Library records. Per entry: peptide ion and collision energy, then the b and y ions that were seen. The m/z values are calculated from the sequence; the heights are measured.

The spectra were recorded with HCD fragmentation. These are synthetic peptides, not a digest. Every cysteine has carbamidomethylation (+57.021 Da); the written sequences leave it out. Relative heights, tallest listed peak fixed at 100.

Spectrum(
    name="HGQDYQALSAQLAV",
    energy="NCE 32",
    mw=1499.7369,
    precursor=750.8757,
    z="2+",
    mz=[118.0863, 189.1234, 195.0876, 302.2074, 323.1462, 400.6697, 430.2660, 438.1732, 457.2118, 500.7278, 501.3031, 536.2463, 600.2756, 601.2365, 656.8177, 729.2951, 800.3322, 913.4163, 1000.4483, 1071.4854, 1199.5439, 1312.6281],
    intensity=[8, 22, 5, 7, 3, 72, 2, 11, 46, 45, 2, 8, 6, 16, 31, 53, 100, 91, 29, 30, 71, 4],
    ion=["y(1)", "y(2)", "b(2)", "y(3)", "b(3)", "b(7)^2+", "y(4)", "b(4)", "b(8)^2+", "b(9)^2+", "y(5)", "b(10)^2+", "b(11)^2+", "b(5)", "b(12)^2+", "b(6)", "b(7)", "b(8)", "b(9)", "b(10)", "b(11)", "b(12)"]
)

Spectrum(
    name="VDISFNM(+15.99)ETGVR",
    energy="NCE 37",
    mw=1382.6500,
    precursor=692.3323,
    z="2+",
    mz=[175.1190, 215.1026, 274.1874, 328.1867, 331.2088, 411.6924, 415.2187, 432.2565, 485.2266, 561.2991, 708.3345, 822.3774, 823.3655, 969.4459, 1056.4779, 1169.5619, 1284.5889],
    intensity=[62, 100, 7, 16, 40, 7, 20, 78, 4, 53, 27, 58, 20, 33, 56, 7, 7],
    ion=["y(1)", "b(2)", "y(2)", "b(3)", "y(3)", "y(7)^2+", "b(4)", "y(4)", "y(8)^2+", "y(5)", "y(6)", "y(7)", "b(7)", "y(8)", "y(9)", "y(10)", "y(11)"]
)

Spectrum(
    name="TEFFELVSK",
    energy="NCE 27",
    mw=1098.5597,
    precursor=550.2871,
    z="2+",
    mz=[147.1128, 231.0975, 234.1448, 333.2133, 361.7078, 378.1660, 435.2420, 446.2973, 575.3399, 722.4083, 869.4767, 998.5193],
    intensity=[2, 76, 10, 6, 1, 9, 9, 7, 14, 31, 100, 4],
    ion=["y(1)", "b(2)", "y(2)", "y(3)", "y(6)^2+", "b(3)", "y(7)^2+", "y(4)", "y(5)", "y(6)", "y(7)", "y(8)"]
)

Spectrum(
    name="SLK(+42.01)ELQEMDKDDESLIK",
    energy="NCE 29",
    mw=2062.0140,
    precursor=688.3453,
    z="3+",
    mz=[147.1128, 201.1234, 260.1969, 371.2289, 373.2809, 460.3130, 474.2558, 500.2715, 531.7693, 589.3555, 597.2896, 613.3555, 661.8109, 704.3825, 725.8401, 737.8401, 782.3821, 802.3615, 819.4094, 846.9034, 870.4567, 931.9562, 947.5044, 988.4983, 1062.5314, 1193.5718, 1322.6144, 1450.6730],
    intensity=[17, 25, 13, 25, 2, 6, 6, 6, 3, 7, 6, 2, 6, 5, 12, 2, 44, 4, 10, 68, 2, 100, 8, 2, 9, 8, 7, 2],
    ion=["y(1)", "b(2)", "y(2)", "b(3)", "y(3)", "y(4)", "y(8)^2+", "b(4)", "y(9)^2+", "y(5)", "y(10)^2+", "b(5)", "y(11)^2+", "y(6)", "y(12)^2+", "b(12)^2+", "y(13)^2+", "b(13)^2+", "y(7)", "y(14)^2+", "b(7)", "y(15)^2+", "y(8)", "y(16)^2+", "y(9)", "y(10)", "y(11)", "y(12)"]
)

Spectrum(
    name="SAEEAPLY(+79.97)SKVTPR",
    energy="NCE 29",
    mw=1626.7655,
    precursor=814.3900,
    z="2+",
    mz=[159.0764, 175.1190, 272.1717, 288.1190, 373.2194, 417.1616, 465.7259, 472.2878, 488.1987, 522.2679, 570.7943, 585.2515, 600.3828, 606.3129, 670.8341, 687.4148, 698.3356, 735.3554, 770.8740, 930.4445, 941.3652, 1043.5286, 1140.5813, 1211.6184, 1255.5607, 1340.6610],
    intensity=[13, 1, 13, 18, 16, 21, 3, 5, 12, 3, 90, 2, 4, 28, 5, 10, 1, 6, 2, 12, 2, 7, 100, 14, 2, 2],
    ion=["b(2)", "y(1)", "y(2)", "b(3)", "y(3)", "b(4)", "y(7)^2+", "y(4)", "b(5)", "y(8)^2+", "y(9)^2+", "b(6)", "y(5)", "y(10)^2+", "y(11)^2+", "y(6)", "b(7)", "y(12)^2+", "y(13)^2+", "y(7)", "b(8)", "y(8)", "y(9)", "y(10)", "b(11)", "y(11)"]
)

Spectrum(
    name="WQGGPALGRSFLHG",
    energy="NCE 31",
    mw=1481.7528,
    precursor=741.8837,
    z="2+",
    mz=[213.0982, 315.1452, 326.1823, 372.1666, 527.7933, 556.3040, 584.8147, 648.8440, 704.3677, 773.4053, 886.4894, 957.5265, 1054.5792, 1111.6007, 1157.5851, 1168.6222, 1270.6691, 1296.6808],
    intensity=[56, 20, 6, 5, 6, 5, 18, 17, 14, 20, 8, 5, 27, 18, 8, 100, 30, 5],
    ion=["y(2)", "b(2)", "y(3)", "b(3)", "y(10)^2+", "y(11)^2+", "y(12)^2+", "y(13)^2+", "b(13)^2+", "y(7)", "y(8)", "y(9)", "y(10)", "y(11)", "b(11)", "y(12)", "b(12)", "y(13)"]
)

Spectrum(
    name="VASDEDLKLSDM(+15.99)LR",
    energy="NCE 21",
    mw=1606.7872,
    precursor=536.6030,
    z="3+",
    mz=[171.1128, 258.1448, 435.2384, 496.2839, 553.7974, 617.2413, 618.3187, 637.2974, 675.8321, 719.3481, 750.3815, 754.8667],
    intensity=[17, 1, 2, 7, 1, 1, 3, 2, 5, 100, 2, 42],
    ion=["b(2)", "b(3)", "y(3)", "y(8)^2+", "y(9)^2+", "b(6)", "y(10)^2+", "y(5)", "y(11)^2+", "y(12)^2+", "y(6)", "y(13)^2+"]
)

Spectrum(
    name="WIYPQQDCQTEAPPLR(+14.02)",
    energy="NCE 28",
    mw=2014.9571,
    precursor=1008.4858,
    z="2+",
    mz=[189.1346, 300.1707, 399.2714, 463.2340, 496.3242, 567.3613, 664.8168, 696.4039, 728.8461, 777.3725, 797.4516, 858.9041, 925.5101, 1085.5408, 1200.5677, 1328.6263, 1456.6849, 1520.6475, 1553.7377, 1716.8010],
    intensity=[5, 41, 5, 7, 56, 17, 1, 7, 3, 100, 10, 76, 5, 15, 17, 15, 4, 3, 44, 6],
    ion=["y(1)", "b(2)", "y(3)", "b(3)", "y(4)", "y(5)", "y(11)^2+", "y(6)", "y(12)^2+", "y(13)^2+", "y(7)", "y(14)^2+", "y(8)", "y(9)", "y(10)", "y(11)", "y(12)", "b(12)", "y(13)", "y(14)"]
)

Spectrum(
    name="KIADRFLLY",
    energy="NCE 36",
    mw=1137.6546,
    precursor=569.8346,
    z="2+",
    mz=[182.0812, 242.1863, 292.6794, 295.1652, 366.2136, 422.7556, 428.2504, 479.2976, 584.3515, 711.4188, 731.4199, 826.4457, 844.5040, 897.4828, 957.5880, 1010.5670],
    intensity=[13, 4, 1, 7, 2, 7, 1, 4, 3, 15, 4, 9, 13, 100, 5, 53],
    ion=["y(1)", "b(2)", "b(5)^2+", "y(2)", "b(6)^2+", "b(7)^2+", "b(4)", "b(8)^2+", "b(5)", "y(5)", "b(6)", "y(6)", "b(7)", "y(7)", "b(8)", "y(8)"]
)

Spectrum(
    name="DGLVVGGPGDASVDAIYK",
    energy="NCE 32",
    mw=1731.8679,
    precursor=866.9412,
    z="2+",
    mz=[147.1128, 173.0557, 286.1397, 310.1761, 385.2082, 423.2602, 484.2766, 494.2973, 568.2852, 596.7958, 609.3243, 708.3926, 795.4247, 866.4618, 981.4888, 1038.5103, 1135.5630, 1192.5845, 1249.6060, 1348.6743, 1447.7427],
    intensity=[4, 3, 100, 14, 38, 3, 3, 12, 17, 5, 10, 4, 10, 24, 4, 7, 25, 19, 59, 30, 3],
    ion=["y(1)", "b(2)", "b(3)", "y(2)", "b(4)", "y(3)", "b(5)", "y(4)", "y(11)^2+", "y(12)^2+", "y(5)", "y(6)", "y(7)", "y(8)", "y(9)", "y(10)", "y(11)", "y(12)", "y(13)", "y(14)", "y(15)"]
)

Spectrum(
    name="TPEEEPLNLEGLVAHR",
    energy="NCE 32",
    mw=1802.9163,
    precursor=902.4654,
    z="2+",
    mz=[175.1190, 199.1077, 312.1779, 328.1503, 383.2150, 457.1929, 482.2834, 586.2355, 595.3674, 609.8513, 652.3889, 674.3726, 683.2883, 738.8939, 781.4315, 796.3723, 803.4152, 851.9416, 894.5156, 910.4153, 1008.5585, 1023.4993, 1121.6426, 1152.5419, 1218.6953, 1347.7379, 1476.7805, 1605.8231],
    intensity=[17, 24, 11, 20, 19, 27, 10, 36, 3, 12, 24, 1, 2, 2, 23, 3, 3, 7, 17, 3, 20, 2, 7, 2, 100, 15, 9, 7],
    ion=["y(1)", "b(2)", "y(2)", "b(3)", "y(3)", "b(4)", "y(4)", "b(5)", "y(5)", "y(11)^2+", "y(6)", "y(12)^2+", "b(6)", "y(13)^2+", "y(7)", "b(7)", "y(14)^2+", "y(15)^2+", "y(8)", "b(8)", "y(9)", "b(9)", "y(10)", "b(10)", "y(11)", "y(12)", "y(13)", "y(14)"]
)

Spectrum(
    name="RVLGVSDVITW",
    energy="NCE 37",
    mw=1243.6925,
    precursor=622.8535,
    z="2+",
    mz=[205.0972, 306.1448, 369.2609, 426.2823, 520.8086, 525.3508, 612.3828, 727.4097, 826.4781, 939.5622, 1040.6099],
    intensity=[34, 36, 2, 4, 2, 5, 2, 100, 51, 23, 7],
    ion=["y(1)", "y(2)", "b(3)", "b(4)", "b(10)^2+", "b(5)", "b(6)", "b(7)", "b(8)", "b(9)", "b(10)"]
)

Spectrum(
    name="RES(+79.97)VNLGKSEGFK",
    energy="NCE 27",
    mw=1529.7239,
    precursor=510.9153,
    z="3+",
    mz=[147.1128, 286.1510, 294.1812, 333.6340, 348.1898, 351.2027, 376.7005, 390.1760, 433.2425, 453.1494, 480.2453, 482.7342, 490.2640, 526.2502, 539.7982, 552.2178, 567.2773, 590.7715, 619.2823, 623.2974, 666.2607, 692.8165, 695.3723, 752.3937, 779.3447, 836.3662, 865.4778],
    intensity=[31, 24, 7, 5, 7, 24, 23, 3, 28, 4, 10, 3, 13, 4, 16, 2, 83, 5, 9, 4, 82, 9, 22, 100, 21, 23, 14],
    ion=["y(1)", "b(2)", "y(2)", "b(5)^2+", "y(6)^2+", "y(3)", "y(7)^2+", "b(6)^2+", "y(8)^2+", "b(3)", "y(4)", "b(8)^2+", "y(9)^2+", "b(9)^2+", "y(10)^2+", "b(4)", "y(5)", "b(10)^2+", "b(11)^2+", "y(11)^2+", "b(5)", "b(12)^2+", "y(6)", "y(7)", "b(6)", "b(7)", "y(8)"]
)

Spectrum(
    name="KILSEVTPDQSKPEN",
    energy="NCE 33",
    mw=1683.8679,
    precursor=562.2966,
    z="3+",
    mz=[133.0608, 242.1863, 244.1292, 262.1034, 351.6745, 355.2704, 359.1561, 386.2342, 442.3024, 457.7143, 487.2511, 508.2382, 571.3450, 574.2831, 670.4134, 702.3417, 771.4611, 817.3687, 914.4214, 983.5408],
    intensity=[34, 11, 2, 2, 2, 9, 52, 15, 4, 100, 12, 8, 31, 20, 36, 12, 20, 17, 20, 1],
    ion=["y(1)", "b(2)", "y(4)^2+", "y(2)", "y(6)^2+", "b(3)", "y(3)", "b(7)^2+", "b(4)", "y(8)^2+", "y(4)", "y(9)^2+", "b(5)", "y(5)", "b(6)", "y(6)", "b(7)", "y(7)", "y(8)", "b(9)"]
)